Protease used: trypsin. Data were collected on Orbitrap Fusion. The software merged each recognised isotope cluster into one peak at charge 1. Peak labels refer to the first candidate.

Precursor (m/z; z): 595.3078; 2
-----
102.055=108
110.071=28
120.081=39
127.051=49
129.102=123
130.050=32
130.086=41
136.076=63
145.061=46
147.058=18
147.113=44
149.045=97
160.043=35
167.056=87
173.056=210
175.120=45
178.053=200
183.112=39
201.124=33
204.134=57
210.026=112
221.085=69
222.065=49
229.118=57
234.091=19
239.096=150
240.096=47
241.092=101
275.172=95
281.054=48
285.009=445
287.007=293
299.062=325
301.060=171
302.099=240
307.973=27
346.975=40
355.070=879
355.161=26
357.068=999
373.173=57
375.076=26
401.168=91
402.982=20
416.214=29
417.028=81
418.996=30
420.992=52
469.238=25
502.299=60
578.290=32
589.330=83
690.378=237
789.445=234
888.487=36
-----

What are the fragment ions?
147.113 y1 | 204.134 y2 | 275.172 y3 | 502.299 y6 | 589.330 y7 | 690.378 y8 | 789.445 y9 | 173.056 b2 | 302.099 b3 | 401.168 b4 | 129.102 y1-H2O | 130.086 y1-NH3 | 145.061 a2 | 373.173 a4 | 102.055 immonium E

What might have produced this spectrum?
GDEVVTSGGIAGK
P(correct): 99%
Alternative assignments: none found

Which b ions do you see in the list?
b2, b3 and b4.

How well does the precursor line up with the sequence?
m/z (calc) = 595.3066; error = +2.0 ppm.

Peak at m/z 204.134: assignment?
The m/z 204.134 peak is y2, meaning the last 2 residues (GK), charge 1+.